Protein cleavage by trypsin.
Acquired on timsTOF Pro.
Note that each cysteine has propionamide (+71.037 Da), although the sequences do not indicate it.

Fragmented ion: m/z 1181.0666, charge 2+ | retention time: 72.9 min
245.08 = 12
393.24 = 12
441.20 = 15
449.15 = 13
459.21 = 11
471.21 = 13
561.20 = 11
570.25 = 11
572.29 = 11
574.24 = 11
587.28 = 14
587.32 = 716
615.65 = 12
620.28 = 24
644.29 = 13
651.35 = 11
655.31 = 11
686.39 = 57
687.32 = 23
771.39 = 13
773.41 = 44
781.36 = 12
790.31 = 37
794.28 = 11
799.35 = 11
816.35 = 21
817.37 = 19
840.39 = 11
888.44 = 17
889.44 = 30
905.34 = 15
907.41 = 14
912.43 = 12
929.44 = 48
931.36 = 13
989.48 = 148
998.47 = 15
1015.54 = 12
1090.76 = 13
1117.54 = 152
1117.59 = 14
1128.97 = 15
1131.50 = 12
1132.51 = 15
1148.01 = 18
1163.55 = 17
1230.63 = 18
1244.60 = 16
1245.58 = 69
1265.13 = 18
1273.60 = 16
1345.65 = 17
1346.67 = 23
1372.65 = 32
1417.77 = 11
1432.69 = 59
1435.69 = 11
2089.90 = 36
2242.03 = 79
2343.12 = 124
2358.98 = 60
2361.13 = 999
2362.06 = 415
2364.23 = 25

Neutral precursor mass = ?
Mass (neutral) 2360.119 Da, computed as (m/z − 1.00728) × 2.

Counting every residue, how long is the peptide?
A total of 21 residues.

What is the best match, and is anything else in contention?
LLDTEDELSDIQTDSVPSEVR (99%)

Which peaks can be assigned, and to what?
2361.13 is p | 587.32 is y5 | 1117.54 is y10 | 989.48 is y9 | 1432.69 is y13 | 686.39 is y6 | 929.44 is b8 | 773.41 is y7 | 1372.65 is b12 | 687.32 is b6 | 816.35 is b7 | 1230.63 is y11 | 888.44 is y8 | 1345.65 is y12 | 1244.60 is b11 | 998.47 is b9-H2O | 1132.51 is b10 13C | 1131.50 is b10 | 572.29 is b5 | 459.21 is internal-LDTE

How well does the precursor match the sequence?
The error is -1.9 ppm relative to the theoretical m/z of 1181.0688.

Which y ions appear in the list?
y5, y6, y7, y8, y9, y10, y11, y12 and y13.